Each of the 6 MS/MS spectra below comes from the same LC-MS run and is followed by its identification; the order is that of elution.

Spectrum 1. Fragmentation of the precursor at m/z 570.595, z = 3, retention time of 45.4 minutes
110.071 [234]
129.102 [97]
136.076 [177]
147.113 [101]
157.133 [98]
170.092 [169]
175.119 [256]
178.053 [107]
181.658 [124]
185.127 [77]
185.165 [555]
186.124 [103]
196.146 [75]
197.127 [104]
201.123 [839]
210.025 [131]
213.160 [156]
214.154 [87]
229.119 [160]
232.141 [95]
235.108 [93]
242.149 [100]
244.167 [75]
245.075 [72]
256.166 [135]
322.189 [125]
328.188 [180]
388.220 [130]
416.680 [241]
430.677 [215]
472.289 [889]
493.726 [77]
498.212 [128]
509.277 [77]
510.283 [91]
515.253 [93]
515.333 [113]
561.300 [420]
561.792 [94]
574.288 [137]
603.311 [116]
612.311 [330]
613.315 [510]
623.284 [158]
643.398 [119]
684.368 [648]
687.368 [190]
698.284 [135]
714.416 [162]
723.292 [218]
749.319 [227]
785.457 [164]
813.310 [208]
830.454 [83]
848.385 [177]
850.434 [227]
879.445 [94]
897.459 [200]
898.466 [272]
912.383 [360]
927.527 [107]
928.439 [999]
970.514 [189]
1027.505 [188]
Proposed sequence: RSDFC(cam)GHYIGESGPK
Probability: 0.90
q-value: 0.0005
Taxon: Mycobacterium tuberculosis
Neutral mass: 1708.763 Da
Annotation: imm H = 110.071 | y1-H2O = 129.102 | imm Y = 136.076 | y1 = 147.113 | y2 = 244.167 | y4 = 388.220 | b7++ = 430.677 | y6 = 574.288 | y7 = 687.368 | b6 = 723.292 | y8 = 850.434
Probably co-isolated: IVDEPDPVTR (2+, m/z 570.80): y1 = 175.119 | b2 = 213.160 | b3 = 328.188 | y4 = 472.289 | y6 = 684.368 | y8 = 928.439 | y9 = 1027.505

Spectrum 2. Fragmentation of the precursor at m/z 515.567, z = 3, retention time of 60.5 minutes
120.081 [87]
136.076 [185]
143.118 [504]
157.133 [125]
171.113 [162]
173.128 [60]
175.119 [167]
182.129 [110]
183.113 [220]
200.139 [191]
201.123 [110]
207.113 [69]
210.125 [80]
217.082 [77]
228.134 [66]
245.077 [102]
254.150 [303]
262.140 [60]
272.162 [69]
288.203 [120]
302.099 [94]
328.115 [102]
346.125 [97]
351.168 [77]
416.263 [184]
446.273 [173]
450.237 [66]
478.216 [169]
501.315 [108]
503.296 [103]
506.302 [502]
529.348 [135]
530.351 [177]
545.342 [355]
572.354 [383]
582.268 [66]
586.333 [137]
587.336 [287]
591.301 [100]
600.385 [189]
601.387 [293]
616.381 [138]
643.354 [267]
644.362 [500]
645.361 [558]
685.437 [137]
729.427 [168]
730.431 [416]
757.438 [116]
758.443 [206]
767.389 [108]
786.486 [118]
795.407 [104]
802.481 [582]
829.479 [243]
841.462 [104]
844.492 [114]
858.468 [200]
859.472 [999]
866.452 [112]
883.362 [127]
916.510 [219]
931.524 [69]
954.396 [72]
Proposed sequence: DRYFADDALSEDK
Probability: 0.90
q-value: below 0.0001
Taxon: Mycobacterium tuberculosis
Neutral mass: 1543.679 Da
Annotation: imm F = 120.081 | imm Y = 136.076 | y2 = 262.140 | y4 = 478.216 | b4 = 582.268 | y5 = 591.301 | b7 = 883.362 | b8 = 954.396
Probably co-isolated: AVEEALQIR (2+, m/z 514.79): b2 = 171.113 | y1 = 175.119 | y2 = 288.203 | y3 = 416.263 | y4 = 529.348 | y5 = 600.385 | y6 = 729.427 | y7 = 858.468

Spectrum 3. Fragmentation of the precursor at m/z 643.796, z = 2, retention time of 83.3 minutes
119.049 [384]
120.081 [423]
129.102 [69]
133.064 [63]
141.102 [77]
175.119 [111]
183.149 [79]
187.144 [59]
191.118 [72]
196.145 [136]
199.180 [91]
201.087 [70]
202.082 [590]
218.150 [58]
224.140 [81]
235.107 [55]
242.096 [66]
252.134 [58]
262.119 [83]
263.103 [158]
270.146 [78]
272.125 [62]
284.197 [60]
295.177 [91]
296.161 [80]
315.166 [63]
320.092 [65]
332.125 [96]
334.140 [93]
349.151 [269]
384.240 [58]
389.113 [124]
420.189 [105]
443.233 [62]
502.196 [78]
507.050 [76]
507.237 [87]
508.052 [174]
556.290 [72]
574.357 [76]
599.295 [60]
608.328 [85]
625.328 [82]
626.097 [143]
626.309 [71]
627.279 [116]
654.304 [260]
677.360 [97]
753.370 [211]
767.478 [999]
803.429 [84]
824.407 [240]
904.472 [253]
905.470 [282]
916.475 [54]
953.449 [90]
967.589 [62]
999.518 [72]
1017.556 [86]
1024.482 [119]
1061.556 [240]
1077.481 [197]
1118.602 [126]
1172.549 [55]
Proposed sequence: FDAEAVFTAC(cam)R
Probability: 0.99
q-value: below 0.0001
Taxon: Mycobacterium tuberculosis
Neutral mass: 1285.577 Da
Annotation: imm F = 120.081 | y1 = 175.119 | a2 = 235.107 | b2 = 263.103 | int(AEA) = 272.125 | b3 = 334.140 | y4 = 507.237 | y5 = 654.304 | y6 = 753.370 | y7 = 824.407 | y8 = 953.449 | y9 = 1024.482

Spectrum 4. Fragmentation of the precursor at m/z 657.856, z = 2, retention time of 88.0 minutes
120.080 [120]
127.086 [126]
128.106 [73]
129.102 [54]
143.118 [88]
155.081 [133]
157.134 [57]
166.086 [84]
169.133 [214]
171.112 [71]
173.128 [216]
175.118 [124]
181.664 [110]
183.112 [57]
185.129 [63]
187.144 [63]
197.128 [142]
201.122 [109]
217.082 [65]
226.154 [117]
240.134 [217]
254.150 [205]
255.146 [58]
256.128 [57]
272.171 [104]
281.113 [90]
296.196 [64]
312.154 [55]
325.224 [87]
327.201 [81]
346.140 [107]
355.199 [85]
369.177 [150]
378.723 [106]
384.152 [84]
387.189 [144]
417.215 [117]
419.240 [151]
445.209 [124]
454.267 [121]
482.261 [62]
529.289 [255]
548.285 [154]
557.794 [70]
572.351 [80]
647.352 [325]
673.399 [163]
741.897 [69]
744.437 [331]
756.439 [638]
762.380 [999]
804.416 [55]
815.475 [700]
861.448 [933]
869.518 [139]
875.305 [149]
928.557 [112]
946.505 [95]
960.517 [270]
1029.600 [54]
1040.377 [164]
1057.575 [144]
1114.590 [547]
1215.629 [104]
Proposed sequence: VTGPVVDVEFPR
Probability: 0.99
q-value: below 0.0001
Taxon: Mycobacterium tuberculosis
Neutral mass: 1313.697 Da
Annotation: imm F = 120.080 | int(GP-CO) = 127.086 | int(GP) = 155.081 | int(PV-CO) = 169.133 | a2 = 173.128 | y1 = 175.118 | b2-H2O = 183.112 | int(PV) = 197.128 | b2 = 201.122 | b3-H2O = 240.134 | int(GPV) = 254.150 | y2-NH3 = 255.146 | int(TGP) = 256.128 | y2 = 272.171 | int(PVV) = 296.196 | a4 = 327.201 | b4 = 355.199 | y3 = 419.240 | b5 = 454.267 | y9++ = 529.289 | y4 = 548.285 | y10++ = 557.794 | y5 = 647.352 | y6 = 762.380 | y7 = 861.448 | y8 = 960.517 | y9 = 1057.575 | y10 = 1114.590 | y11 = 1215.629
Probably co-isolated: GLDTIAATGNILR (2+, m/z 657.87): b2 = 171.112 | b4 = 387.189 | y5 = 572.351 | y6 = 673.399 | y7 = 744.437 | y8 = 815.475 | y9 = 928.557 | y10 = 1029.600

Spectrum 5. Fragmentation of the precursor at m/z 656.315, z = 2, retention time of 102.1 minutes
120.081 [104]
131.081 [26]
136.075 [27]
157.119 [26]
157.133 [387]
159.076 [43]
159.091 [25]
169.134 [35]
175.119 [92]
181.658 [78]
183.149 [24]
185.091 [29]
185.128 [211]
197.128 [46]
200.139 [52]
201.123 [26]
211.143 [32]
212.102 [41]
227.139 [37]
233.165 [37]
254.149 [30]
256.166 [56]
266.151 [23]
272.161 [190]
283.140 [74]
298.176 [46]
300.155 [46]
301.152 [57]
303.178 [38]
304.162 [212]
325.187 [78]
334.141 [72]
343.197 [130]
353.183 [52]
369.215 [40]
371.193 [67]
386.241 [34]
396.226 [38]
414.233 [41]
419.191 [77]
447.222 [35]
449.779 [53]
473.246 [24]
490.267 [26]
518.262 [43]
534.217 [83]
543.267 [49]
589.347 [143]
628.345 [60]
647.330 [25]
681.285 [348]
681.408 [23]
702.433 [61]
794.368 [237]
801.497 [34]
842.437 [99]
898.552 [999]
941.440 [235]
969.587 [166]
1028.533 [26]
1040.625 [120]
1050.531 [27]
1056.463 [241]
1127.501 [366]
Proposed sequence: ALADFLFDDER
Probability: 0.99
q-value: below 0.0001
Taxon: Mycobacterium tuberculosis
Neutral mass: 1310.615 Da
Annotation: imm F = 120.081 | a2 = 157.133 | y1 = 175.119 | b2 = 185.128 | b3 = 256.166 | int(LAD) = 300.155 | y2 = 304.162 | int(ADF) = 334.141 | b4-H2O = 353.183 | b4 = 371.193 | y3 = 419.191 | int(LADF) = 447.222 | a5 = 490.267 | b5 = 518.262 | y4 = 534.217 | y5 = 681.285 | y6 = 794.368 | y7 = 941.440 | y8 = 1056.463 | y9 = 1127.501
Probably co-isolated: SALAAPVLPVFAR (2+, m/z 656.39): b2 = 159.076 | b3 = 272.161 | b4 = 343.197 | b5 = 414.233 | y5 = 589.347 | y6 = 702.433 | y7 = 801.497 | y8 = 898.552 | y9 = 969.587 | y10 = 1040.625

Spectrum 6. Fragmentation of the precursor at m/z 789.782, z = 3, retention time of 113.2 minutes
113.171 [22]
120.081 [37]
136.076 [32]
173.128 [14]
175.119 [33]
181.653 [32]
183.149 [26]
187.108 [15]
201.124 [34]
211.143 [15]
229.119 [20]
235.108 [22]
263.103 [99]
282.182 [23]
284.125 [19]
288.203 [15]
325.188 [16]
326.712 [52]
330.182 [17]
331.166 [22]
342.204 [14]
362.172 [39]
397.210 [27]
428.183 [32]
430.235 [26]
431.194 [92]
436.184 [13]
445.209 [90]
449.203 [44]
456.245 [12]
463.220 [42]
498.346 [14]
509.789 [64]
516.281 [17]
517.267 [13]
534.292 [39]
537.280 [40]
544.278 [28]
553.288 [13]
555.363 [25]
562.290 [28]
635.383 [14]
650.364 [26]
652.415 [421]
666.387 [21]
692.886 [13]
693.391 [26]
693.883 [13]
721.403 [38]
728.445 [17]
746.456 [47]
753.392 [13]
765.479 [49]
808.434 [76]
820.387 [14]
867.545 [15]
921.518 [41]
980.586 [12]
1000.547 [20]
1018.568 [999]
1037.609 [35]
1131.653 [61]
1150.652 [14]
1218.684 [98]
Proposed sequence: IDLGGPIVSTLTYGNTIPGPLIR
Probability: 0.99
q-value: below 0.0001
Taxon: Mycobacterium tuberculosis
Neutral mass: 2366.324 Da
Annotation: imm Y = 136.076 | y1 = 175.119 | a2 = 201.124 | b2 = 229.119 | y2 = 288.203 | int(LGGP) = 325.188 | y6++ = 326.712 | b3 = 342.204 | int(TYGN) = 436.184 | b5 = 456.245 | y4 = 498.346 | y5 = 555.363 | y6-NH3 = 635.383 | y6 = 652.415 | b7 = 666.387 | y9 = 980.586 | y10 = 1037.609
Probably co-isolated: FDVSLPLSAISGFAR (2+, m/z 790.43): b2 = 263.103 | b3 = 362.172 | b4 = 449.203 | y5 = 537.280 | b5 = 562.290 | y6 = 650.364 | y7 = 721.403 | y8 = 808.434 | y9 = 921.518 | y10 = 1018.568 | y11 = 1131.653 | y12 = 1218.684

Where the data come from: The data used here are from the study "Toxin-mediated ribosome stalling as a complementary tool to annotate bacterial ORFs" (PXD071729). The analysed material came from Mycobacterium tuberculosis H37Rv. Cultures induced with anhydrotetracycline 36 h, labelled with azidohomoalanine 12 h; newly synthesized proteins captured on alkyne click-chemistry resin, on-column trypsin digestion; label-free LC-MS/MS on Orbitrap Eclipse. Proteolytic enzyme: trypsin. The spectra were recorded on Orbitrap Eclipse.